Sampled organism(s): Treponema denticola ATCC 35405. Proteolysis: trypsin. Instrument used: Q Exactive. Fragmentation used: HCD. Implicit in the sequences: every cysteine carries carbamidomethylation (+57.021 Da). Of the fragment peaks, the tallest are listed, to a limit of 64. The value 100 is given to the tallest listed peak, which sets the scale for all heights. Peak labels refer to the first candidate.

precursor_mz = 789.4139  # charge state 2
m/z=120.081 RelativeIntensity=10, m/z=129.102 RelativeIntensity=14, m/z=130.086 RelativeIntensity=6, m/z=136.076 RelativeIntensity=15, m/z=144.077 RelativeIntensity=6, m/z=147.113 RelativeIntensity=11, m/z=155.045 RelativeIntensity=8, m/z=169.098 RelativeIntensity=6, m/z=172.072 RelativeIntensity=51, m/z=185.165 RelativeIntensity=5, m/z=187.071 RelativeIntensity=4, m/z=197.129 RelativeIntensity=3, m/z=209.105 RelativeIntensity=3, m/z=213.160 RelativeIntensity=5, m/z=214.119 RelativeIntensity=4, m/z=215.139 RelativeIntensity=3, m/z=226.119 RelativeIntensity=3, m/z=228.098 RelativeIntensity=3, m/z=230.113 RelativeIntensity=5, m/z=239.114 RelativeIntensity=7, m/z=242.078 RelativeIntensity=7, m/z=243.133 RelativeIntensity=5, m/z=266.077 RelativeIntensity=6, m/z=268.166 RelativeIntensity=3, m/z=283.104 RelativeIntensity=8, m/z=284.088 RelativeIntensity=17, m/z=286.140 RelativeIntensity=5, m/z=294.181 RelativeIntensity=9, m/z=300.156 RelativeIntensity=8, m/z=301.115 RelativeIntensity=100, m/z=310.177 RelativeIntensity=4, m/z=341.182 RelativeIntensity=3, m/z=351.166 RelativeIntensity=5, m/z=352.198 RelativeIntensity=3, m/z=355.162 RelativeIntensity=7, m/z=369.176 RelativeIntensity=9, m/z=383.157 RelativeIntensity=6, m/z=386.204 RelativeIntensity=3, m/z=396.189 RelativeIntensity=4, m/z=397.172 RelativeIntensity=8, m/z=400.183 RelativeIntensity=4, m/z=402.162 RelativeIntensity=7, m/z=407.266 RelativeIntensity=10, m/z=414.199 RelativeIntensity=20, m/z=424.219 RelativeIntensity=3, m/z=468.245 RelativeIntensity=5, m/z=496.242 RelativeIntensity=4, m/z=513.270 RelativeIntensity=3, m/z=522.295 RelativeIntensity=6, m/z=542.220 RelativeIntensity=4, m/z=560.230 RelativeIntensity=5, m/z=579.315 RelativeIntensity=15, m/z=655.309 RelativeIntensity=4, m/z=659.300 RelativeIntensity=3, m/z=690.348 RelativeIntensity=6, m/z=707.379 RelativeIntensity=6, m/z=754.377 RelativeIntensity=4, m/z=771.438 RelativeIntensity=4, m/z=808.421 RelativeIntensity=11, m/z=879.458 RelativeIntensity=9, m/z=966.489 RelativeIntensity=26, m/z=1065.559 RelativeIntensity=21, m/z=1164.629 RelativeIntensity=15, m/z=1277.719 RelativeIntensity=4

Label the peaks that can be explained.
120.081 is immonium F; 129.102 is y1-H2O; 130.086 is y1-NH3; 144.077 is a2; 147.113 is y1; 155.045 is b2-NH3; 172.072 is b2; 185.165 is internal IV-CO; 187.071 is internal GE; 213.160 is internal IV; 215.139 is internal EI-CO; 230.113 is internal TQ; 243.133 is internal EI; 283.104 is b3-H2O; 284.088 is b3-NH3; 286.140 is internal GDL; 294.181 is y2; 300.156 is internal GEI; 301.115 is b3; 386.204 is a4; 396.189 is b4-H2O; 397.172 is b4-NH3; 402.162 is internal TQGD; 407.266 is y3; 414.199 is b4; 496.242 is b5-NH3; 513.270 is b5; 522.295 is y4; 579.315 is y5; 690.348 is y6-NH3; 707.379 is y6; 808.421 is y7; 879.458 is y8; 966.489 is y9; 1065.559 is y10; 1164.629 is y11; 1277.719 is y12

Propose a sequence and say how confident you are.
{"NGEIVVSATQGDLFK": "99%"}

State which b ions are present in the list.
b2, b3, b4 and b5.

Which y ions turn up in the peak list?
y1, y2, y3, y4, y5, y6, y7, y8, y9, y10, y11 and y12.

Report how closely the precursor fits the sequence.
Calc. m/z 789.4121, error +2.3 ppm.